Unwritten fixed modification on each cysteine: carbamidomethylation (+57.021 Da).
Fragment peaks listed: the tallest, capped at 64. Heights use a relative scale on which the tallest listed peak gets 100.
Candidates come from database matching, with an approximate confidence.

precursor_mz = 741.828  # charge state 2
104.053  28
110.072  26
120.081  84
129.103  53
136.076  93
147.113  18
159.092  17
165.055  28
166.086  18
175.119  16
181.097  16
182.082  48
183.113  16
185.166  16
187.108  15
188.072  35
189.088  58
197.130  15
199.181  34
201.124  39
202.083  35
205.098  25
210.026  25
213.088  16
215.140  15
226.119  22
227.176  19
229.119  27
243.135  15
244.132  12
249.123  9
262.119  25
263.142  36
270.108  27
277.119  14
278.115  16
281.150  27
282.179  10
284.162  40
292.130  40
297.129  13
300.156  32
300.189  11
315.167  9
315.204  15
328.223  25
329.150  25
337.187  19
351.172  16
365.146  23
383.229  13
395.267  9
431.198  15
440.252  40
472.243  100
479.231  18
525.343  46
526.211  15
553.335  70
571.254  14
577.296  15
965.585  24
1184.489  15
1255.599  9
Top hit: EVAMASAEGPDGSVY
Est. probability: 0.80
Could also be: other, 0.20
Annotation:
- 182.082: y1
- 281.150: y2
- 229.119: b2
- 300.156: b3
- 431.198: b4
- 263.142: y2-H2O
- 571.254: b6-H2O
- 1184.489: b13-H2O
- 201.124: a2
- 104.053: imm M
- 136.076: imm Y

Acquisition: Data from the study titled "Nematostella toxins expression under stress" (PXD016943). Origin (species): Nematostella vectensis. Sample details: material: whole polyps (3 females pooled); strain: North Carolina population; treatment: control (20 °C, normal conditions). Proteolysis: trypsin. Acquisition: HCD on Q Exactive.